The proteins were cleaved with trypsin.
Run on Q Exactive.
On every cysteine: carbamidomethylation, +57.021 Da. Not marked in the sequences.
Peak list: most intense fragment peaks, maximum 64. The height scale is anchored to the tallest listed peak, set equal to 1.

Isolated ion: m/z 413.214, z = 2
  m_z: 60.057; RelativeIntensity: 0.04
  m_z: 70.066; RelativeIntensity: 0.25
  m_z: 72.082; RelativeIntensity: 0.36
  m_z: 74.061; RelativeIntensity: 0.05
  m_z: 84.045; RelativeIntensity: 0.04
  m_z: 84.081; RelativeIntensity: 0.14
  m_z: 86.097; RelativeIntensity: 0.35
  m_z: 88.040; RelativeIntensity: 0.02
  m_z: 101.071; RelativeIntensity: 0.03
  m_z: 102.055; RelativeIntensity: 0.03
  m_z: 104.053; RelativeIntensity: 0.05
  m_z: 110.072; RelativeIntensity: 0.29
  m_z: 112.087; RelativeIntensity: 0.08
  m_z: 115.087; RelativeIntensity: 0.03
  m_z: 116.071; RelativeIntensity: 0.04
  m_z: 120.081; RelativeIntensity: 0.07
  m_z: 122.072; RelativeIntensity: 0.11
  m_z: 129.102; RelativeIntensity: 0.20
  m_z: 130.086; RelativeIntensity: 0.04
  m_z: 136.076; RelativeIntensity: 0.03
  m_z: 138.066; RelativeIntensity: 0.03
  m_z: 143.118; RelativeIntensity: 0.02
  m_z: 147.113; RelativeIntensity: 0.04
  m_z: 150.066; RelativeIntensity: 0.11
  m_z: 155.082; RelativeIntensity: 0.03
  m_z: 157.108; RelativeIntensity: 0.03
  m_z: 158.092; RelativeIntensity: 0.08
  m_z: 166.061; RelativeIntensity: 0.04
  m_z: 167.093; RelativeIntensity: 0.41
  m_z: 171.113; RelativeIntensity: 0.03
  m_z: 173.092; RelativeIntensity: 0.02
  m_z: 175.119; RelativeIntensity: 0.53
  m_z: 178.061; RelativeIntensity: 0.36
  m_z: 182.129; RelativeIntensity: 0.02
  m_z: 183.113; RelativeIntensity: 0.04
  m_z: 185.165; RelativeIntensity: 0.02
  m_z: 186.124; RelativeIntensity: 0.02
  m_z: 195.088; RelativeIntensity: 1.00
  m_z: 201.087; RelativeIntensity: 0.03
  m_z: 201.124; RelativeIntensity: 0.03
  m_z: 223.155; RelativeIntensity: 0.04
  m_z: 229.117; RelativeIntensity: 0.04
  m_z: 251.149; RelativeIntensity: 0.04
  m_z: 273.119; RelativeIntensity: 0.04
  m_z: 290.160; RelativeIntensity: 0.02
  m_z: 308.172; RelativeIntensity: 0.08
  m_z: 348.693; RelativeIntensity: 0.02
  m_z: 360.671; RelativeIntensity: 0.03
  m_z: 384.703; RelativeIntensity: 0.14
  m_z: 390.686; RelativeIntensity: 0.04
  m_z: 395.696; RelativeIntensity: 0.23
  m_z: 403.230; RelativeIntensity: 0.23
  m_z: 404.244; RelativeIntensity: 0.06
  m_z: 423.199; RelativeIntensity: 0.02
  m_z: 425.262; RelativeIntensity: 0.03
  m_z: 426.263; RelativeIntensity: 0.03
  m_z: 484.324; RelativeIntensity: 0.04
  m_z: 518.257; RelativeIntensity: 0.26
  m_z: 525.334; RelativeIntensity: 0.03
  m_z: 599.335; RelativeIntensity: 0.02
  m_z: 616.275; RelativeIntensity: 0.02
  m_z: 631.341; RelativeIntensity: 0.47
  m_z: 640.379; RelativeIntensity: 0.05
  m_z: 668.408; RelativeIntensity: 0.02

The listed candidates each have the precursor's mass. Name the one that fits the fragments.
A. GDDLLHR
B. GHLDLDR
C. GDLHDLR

Chosen: B (GHLDLDR).

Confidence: 99%
Annotated peaks: 86.097 -> immonium L/I | 88.040 -> immonium D | 110.072 -> immonium H | 112.087 -> immonium R-NH3 | 157.108 -> y1-H2O | 158.092 -> y1-NH3 | 167.093 -> a2 | 175.119 -> y1 | 195.088 -> b2 | 201.124 -> int. LD-CO | 223.155 -> int. HL-CO | 229.117 -> int. LD | 251.149 -> int. HL | 273.119 -> y2-NH3 | 290.160 -> b3-H2O | 308.172 -> b3 | 384.703 -> y6^2+ | 403.230 -> y3 | 423.199 -> b4 | 518.257 -> y4 | 631.341 -> y5